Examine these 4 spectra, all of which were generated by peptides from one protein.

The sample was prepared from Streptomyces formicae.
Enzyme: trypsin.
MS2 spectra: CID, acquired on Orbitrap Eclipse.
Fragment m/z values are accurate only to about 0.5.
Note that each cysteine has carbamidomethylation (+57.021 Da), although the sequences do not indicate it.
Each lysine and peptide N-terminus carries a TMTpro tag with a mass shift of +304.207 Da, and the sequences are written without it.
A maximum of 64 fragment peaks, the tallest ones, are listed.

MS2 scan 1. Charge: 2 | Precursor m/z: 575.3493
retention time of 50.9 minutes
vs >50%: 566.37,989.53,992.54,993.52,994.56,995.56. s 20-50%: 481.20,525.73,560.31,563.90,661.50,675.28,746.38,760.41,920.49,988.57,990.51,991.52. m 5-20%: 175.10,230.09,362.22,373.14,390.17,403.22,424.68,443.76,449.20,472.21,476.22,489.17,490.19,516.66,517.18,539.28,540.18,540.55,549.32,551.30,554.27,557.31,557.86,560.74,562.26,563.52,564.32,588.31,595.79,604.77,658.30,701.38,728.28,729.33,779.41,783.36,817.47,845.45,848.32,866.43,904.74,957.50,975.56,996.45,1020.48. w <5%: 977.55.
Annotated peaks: y1 at 175.10, b1 at 362.22, y4-NH3 at 373.14, y4 at 390.17, b2 at 449.20, y5-NH3 at 472.21, y5 at 489.17, b3 at 562.26, parent-H2O++ at 566.37, y6 at 588.31, b4 at 661.50, y7 at 701.38, b5 at 760.41, b6 at 817.47, b8-H2O at 957.50, b8 at 975.56
Peptide: GSLVVGSAR
Confidence: almost certain

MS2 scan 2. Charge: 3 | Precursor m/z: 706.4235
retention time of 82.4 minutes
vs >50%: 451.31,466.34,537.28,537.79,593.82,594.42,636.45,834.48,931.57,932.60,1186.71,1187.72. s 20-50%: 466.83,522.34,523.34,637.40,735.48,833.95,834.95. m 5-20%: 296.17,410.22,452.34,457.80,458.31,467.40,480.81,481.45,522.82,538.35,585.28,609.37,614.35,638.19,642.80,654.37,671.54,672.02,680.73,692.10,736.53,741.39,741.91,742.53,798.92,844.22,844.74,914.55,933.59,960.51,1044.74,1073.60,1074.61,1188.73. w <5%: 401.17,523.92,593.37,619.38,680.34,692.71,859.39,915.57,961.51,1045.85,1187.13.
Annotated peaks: y1 at 451.31, y1 M+1 at 452.34, y6++ at 466.34, y2 at 522.34, y7++ at 523.34, b7++ at 537.28, b8++ at 593.82, y3-NH3 at 619.38, y3 at 636.45, y3 M+1 at 637.40, b10++ at 692.10, y4 at 735.48, y4 M+1 at 736.53, b11++ at 741.91, b13++ at 833.95, y5 at 834.48, y6-NH3 at 914.55, y6-NH3 M+1 at 915.57, y6 at 931.57, y6 M+1 at 932.60, b6 at 960.51, b6 M+1 at 961.51, y7 at 1044.74, y7 M+1 at 1045.85, b7 at 1073.60, b7 M+1 at 1074.61, b8 at 1186.71
Peptide: LQNADNILPVVNAK
Confidence: almost certain

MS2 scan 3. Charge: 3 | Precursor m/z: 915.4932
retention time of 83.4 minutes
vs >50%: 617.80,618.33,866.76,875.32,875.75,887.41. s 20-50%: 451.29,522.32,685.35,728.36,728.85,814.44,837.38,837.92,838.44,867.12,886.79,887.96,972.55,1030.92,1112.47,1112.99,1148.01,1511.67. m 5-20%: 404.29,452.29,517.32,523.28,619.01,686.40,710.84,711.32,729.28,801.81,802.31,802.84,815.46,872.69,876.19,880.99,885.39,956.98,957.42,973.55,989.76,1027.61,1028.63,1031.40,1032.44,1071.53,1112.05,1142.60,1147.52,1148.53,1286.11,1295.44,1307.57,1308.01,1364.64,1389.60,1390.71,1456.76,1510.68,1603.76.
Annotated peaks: b1 at 404.29, y1 at 451.29, y1 M+1 at 452.29, b2 at 517.32, y2 at 522.32, y2 M+1 at 523.28, y3 at 685.35, y3 M+1 at 686.40, b12++ at 728.36, y12++ or b13++ at 801.81, y4 at 814.44, y4 M+1 at 815.46, b14++ at 837.92, y5 at 885.39, b15++ at 887.41, b17-H2O++ at 956.98, y6 at 972.55, y6 M+1 at 973.55, b8 at 1027.61, b8 M+1 at 1028.63, y17++ or b18++ at 1030.92, y7 at 1071.53, b19++ at 1112.47, b20++ at 1148.01, y11-H2O at 1456.76
Peptide: VLPAGDAVDQNAFAVSAEYAK
Confidence: almost certain

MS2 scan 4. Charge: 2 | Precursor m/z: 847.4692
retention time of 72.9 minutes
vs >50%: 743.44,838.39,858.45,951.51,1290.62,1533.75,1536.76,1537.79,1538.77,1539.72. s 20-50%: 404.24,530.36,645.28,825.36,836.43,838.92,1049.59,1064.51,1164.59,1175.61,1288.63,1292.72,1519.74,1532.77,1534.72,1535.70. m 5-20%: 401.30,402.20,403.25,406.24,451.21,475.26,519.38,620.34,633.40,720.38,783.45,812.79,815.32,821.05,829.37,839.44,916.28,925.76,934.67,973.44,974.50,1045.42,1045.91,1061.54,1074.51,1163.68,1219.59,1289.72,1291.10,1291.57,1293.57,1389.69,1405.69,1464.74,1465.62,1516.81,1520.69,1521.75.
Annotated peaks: y3 at 402.20, b1 at 406.24, b2 at 519.38, b3 at 620.34, y11++ at 645.28, y6 at 743.44, b5 at 836.43, parent-H2O++ at 838.39, y7 at 858.45, b6 at 951.51, y8 at 973.44, b7 at 1064.51, y9 at 1074.51, b8 at 1163.68, y10 at 1175.61, y11 at 1288.63, y11 M+1 at 1289.72, b9 at 1292.72, b9 M+1 at 1293.57, b10 at 1405.69, b11 at 1519.74, b11 M+1 at 1520.69
Peptide: TLTTDDLVELNR
Confidence: almost certain

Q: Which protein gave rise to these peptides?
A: L-proline glycine betaine binding ABC transporter protein ProX (KY5_4464, A0A291QCY5).

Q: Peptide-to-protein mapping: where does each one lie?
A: GSLVVGSAR (39-47), VLPAGDAVDQNAFAVSAEYAK (138-158), LQNADNILPVVNAK (249-262), TLTTDDLVELNR (279-290).

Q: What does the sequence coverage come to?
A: 18% coverage, from 56 of 316 residues.